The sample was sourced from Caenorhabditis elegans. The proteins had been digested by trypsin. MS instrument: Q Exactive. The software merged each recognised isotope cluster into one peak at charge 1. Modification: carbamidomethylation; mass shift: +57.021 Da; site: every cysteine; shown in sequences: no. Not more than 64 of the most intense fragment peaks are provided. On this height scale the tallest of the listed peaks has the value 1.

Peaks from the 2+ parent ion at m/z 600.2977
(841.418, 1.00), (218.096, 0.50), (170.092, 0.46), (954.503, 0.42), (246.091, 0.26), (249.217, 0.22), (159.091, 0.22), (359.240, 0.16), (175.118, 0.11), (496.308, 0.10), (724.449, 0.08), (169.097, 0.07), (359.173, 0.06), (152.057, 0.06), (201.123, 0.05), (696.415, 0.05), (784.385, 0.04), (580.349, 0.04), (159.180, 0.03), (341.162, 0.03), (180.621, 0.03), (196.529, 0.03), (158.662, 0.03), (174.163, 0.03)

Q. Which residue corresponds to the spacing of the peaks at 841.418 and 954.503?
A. The step is 113.085; leucine or isoleucine (L/I) has residue mass 113.084 and matches it.

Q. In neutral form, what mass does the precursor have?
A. 1198.581 Da, obtained as 2 × (m/z − 1.00728).

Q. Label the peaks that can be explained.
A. y1 at 175.118, a2 at 218.096, b2 at 246.091, b3-H2O at 341.162, b3 at 359.173, y3 at 359.240, y7 at 841.418, y8 at 954.503

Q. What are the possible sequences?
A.
1. NMIGFYDLAR (0.99)

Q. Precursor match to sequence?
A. Theoretical m/z 600.2975; mass error +0.3 ppm.